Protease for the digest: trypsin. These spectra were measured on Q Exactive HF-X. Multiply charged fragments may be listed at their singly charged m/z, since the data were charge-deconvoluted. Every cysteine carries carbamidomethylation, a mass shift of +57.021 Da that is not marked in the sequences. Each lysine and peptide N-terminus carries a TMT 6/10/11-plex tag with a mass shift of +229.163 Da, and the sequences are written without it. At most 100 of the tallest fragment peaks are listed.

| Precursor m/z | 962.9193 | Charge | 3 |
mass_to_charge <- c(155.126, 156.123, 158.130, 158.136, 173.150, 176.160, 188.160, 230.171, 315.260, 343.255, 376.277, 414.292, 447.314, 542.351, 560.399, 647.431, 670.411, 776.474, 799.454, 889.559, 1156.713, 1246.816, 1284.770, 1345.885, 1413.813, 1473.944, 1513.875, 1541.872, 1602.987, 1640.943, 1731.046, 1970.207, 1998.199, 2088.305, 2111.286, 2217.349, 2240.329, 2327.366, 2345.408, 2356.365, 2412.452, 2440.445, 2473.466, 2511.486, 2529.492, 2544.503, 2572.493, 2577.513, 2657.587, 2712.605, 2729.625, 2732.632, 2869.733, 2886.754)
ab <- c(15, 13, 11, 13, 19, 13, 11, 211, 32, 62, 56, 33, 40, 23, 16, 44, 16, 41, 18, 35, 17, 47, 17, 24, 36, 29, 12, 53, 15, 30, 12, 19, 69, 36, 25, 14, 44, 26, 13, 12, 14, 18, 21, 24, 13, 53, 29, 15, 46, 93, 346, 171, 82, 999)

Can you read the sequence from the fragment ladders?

For precursor m/z 962.9193 and charge 3+: neutral mass 2885.736 Da.

y series, reading in from the C-terminus, initial value water plus a proton (19.018):
y1 376.277: +357.259 = K(+229.16)
y2 447.314: +71.037 = A
y3 560.399: +113.085 = L/I
y4 647.431: +87.032 = S
y5 776.474: +129.043 = E
y6 889.559: +113.085 = L/I
y7 1246.816: +357.257 = K(+229.16)
y8 1345.885: +99.069 = V
y9 1473.944: +128.059 = Q
y10 1602.987: +129.043 = E
y11 1731.046: +128.059 = Q
y12 2088.305: +357.259 = K(+229.16)
y13 2217.349: +129.044 = E
y14 2345.408: +128.059 = Q
y15 2473.466: +128.058 = Q
y16 2544.503: +71.037 = A
What remains between the final y ion and the whole peptide (MH+)? 342.24 = L/I with the terminal +229.16

The b series goes from the N-terminus, and its starting value is a proton (1.007):
b1 343.255: +342.248 = L/I with the terminal +229.16
b2 414.292: +71.037 = A
b3 542.351: +128.059 = Q
b4 670.411: +128.060 = Q
b5 799.454: +129.043 = E
b6 1156.713: +357.259 = K(+229.16)
b7 1284.770: +128.057 = Q
b8 1413.813: +129.043 = E
b9 1541.872: +128.059 = Q
b10 1640.943: +99.071 = V
b11 1998.199: +357.256 = K(+229.16)
b12 2111.286: +113.087 = L/I
b13 2240.329: +129.043 = E
b14 2327.366: +87.037 = S
b15 2440.445: +113.079 = L/I
b16 2511.486: +71.041 = A
From the final b ion to the full peptide (MH+, water subtracted): 357.25 = K(+229.16)

LAQQEKQEQVKIESLAK matches; calculated mass 2885.736 Da. Caveat: nothing in these steps tells L from I.

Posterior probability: 99%
Ions assigned:
230.171: intact tag
315.260: a1
343.255: b1
376.277: y1
414.292: b2
447.314: y2
542.351: b3
560.399: y3
647.431: y4
670.411: b4
776.474: y5
799.454: b5
889.559: y6
1156.713: b6
1246.816: y7
1284.770: b7
1345.885: y8
1413.813: b8
1473.944: y9
1513.875: a9
1541.872: b9
1602.987: y10
1640.943: b10
1731.046: y11
1970.207: a11
1998.199: b11
2088.305: y12
2111.286: b12
2217.349: y13
2240.329: b13
2327.366: b14
2345.408: y14
2412.452: a15
2440.445: b15
2473.466: y15
2511.486: b16
2544.503: y16
2886.754: p